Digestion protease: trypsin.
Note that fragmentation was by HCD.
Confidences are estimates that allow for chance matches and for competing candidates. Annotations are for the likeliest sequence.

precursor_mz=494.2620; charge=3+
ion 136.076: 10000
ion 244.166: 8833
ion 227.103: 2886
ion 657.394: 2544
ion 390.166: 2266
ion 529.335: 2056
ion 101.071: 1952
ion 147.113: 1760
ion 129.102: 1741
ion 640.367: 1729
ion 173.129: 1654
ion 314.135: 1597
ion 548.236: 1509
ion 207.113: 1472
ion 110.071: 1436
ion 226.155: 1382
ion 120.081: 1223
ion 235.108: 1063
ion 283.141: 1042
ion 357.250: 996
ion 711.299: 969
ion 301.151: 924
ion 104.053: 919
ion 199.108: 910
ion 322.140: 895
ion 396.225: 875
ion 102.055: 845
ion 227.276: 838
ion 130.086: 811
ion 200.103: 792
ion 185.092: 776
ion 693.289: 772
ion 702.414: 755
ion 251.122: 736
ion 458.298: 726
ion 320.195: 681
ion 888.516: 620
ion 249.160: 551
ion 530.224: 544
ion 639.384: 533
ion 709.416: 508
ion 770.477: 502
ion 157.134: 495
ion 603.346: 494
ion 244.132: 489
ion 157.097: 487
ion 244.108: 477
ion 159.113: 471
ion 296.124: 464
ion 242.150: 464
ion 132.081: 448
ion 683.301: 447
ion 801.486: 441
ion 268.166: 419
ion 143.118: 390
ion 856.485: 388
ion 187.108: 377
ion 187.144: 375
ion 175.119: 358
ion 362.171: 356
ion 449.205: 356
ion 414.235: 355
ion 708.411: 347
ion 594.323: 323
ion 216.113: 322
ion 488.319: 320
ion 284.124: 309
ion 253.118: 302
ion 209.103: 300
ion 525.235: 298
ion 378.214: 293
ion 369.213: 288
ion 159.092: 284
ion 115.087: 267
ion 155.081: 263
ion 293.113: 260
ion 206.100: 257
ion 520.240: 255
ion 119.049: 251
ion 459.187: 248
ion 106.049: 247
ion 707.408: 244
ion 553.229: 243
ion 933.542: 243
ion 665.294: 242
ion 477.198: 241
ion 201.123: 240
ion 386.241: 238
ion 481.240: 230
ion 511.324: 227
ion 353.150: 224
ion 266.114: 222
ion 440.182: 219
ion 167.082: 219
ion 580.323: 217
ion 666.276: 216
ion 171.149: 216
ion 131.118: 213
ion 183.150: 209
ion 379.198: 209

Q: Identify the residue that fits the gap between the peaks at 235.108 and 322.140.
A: Gap of 87.032 observed, consistent with residue mass 87.032 for serine (S).

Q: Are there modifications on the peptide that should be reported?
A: No, none.

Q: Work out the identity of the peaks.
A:
ion	m/z
Imm-Q	101.071
Imm-E	102.055
y1-H2O	129.102
y1-NH3	130.086
Imm-Y	136.076
y1	147.113
internal SP-CO	157.097
internal SP-H2O	167.082
internal SP	185.092
internal PE-CO	199.108
internal QA	200.103
a2	207.113
y2-H2O	226.155
internal PE	227.103
b2	235.108
internal IQ	242.150
y2	244.166
internal QAT-H2O	283.141
internal EY	293.113
internal SPE-H2O	296.124
internal QAT	301.151
internal SPE	314.135
y6-H2O^2	320.195
b3	322.140
y3	357.250
internal PEY	390.166
internal IQAT	414.235
y4	458.298
internal SPEY	477.198
y5-H2O	511.324
a5	520.240
y5	529.335
b5-H2O	530.224
b5	548.236
y10^2	580.323
y6-H2O	639.384
y6-NH3	640.367
y6	657.394
a6	683.301
b6-H2O	693.289
b6	711.299
y7	770.477
y8	933.542

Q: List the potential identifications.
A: {"YASPEYIQATLPK": 0.99}

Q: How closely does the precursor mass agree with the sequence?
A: The mass error is +2.2 ppm, as the calculated m/z is 494.2609.